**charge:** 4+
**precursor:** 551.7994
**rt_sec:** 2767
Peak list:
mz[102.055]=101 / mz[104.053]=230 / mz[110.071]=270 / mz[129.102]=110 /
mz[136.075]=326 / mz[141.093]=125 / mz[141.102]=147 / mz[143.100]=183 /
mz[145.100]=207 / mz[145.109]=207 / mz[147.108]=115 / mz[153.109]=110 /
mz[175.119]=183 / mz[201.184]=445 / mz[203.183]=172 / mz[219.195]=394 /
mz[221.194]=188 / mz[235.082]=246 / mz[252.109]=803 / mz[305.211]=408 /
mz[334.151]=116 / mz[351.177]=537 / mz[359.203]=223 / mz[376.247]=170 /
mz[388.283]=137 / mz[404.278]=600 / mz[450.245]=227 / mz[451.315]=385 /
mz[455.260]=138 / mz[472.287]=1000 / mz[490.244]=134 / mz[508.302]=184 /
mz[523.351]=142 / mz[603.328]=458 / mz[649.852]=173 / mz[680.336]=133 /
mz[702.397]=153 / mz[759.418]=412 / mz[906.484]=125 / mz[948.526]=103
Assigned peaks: {"y4": 472.287, "y5": 603.328, "y6": 702.397, "y7": 759.418, "y8": 906.484, "b2": 252.109, "b3": 351.177, "b4": 450.245, "b6": 680.336, "b9^2+": 649.852, "y4-NH3": 455.260, "b2-NH3": 235.082, "b3-NH3": 334.151, "Imm-E": 102.055, "Imm-M": 104.053, "Imm-H": 110.071, "intact tag": 305.211}
Peptide: NHVVTEADK[iTRAQ8plex]FGVMPSRL
Conf.: very strong, 99%
Mass error: -1.9 ppm
Explained intensity: 53%
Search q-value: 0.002
Observed mass: 2203.168 Da
Residues whose order the peaks leave open: N1-H2, T5-E6, A7-K9, P14-L17

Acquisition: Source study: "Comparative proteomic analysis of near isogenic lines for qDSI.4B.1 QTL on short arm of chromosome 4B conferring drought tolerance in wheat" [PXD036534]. The sample derives from Triticum aestivum. Conditions of this sample: strain: near-isogenic line pair qDSI.4B.1-8; material: flag leaf; time: 7 days after anthesis; fraction: 8. Digested with trypsin. The measurements were made on Q Exactive HF.